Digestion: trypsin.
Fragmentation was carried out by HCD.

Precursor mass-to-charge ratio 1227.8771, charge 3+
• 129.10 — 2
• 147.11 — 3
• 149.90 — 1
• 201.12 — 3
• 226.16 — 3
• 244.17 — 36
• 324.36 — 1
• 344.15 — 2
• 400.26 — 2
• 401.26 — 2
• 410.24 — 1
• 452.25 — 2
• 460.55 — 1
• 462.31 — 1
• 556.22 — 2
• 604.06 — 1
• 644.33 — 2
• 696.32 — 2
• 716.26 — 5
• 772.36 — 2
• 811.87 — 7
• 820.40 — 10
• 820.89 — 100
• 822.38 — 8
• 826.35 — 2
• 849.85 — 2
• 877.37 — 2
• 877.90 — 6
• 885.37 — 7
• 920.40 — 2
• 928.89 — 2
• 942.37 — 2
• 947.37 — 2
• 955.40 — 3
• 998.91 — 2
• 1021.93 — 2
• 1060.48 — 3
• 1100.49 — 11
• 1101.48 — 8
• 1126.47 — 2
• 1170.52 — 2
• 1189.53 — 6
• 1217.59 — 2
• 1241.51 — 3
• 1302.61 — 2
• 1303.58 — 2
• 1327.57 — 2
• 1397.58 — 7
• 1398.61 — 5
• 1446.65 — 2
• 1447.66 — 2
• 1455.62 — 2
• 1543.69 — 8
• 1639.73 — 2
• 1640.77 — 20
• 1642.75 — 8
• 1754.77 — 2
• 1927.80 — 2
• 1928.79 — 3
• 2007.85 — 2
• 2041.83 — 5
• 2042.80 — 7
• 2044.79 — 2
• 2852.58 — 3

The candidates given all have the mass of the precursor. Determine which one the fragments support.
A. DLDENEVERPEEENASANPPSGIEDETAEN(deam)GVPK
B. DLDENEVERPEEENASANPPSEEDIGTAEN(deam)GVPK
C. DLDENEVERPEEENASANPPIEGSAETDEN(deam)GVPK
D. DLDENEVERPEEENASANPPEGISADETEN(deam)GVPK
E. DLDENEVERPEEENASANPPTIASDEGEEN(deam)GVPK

DLDENEVERPEEENASANPPSGIEDETAEN(deam)GVPK (A). For the b and y ions, the match counts are 22 for A, 19 for B, 20 for C, 20 for D and 19 for E.

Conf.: 0.99
Peaks accounted for:
129.10 → y1-H2O
147.11 → y1
201.12 → a2
226.16 → y2-H2O
244.17 → y2
344.15 → b3
400.26 → y4
452.25 → int(PPSGI)
644.33 → y6
716.26 → b6
772.36 → y15(2+)
811.87 → y16-H2O(2+)
820.89 → y16(2+)
849.85 → b14(2+)
877.90 → y17(2+)
885.37 → b15(2+)
920.40 → b16-NH3(2+)
928.89 → b16(2+)
955.40 → b17-H2O(2+)
1060.48 → y10
1100.49 → b9
1189.53 → y11
1302.61 → y12
1446.65 → y14
1447.66 → y14 iso1
1455.62 → b12
1543.69 → y15
1640.77 → y16
1927.80 → b17
1928.79 → b17 iso1
2041.83 → b18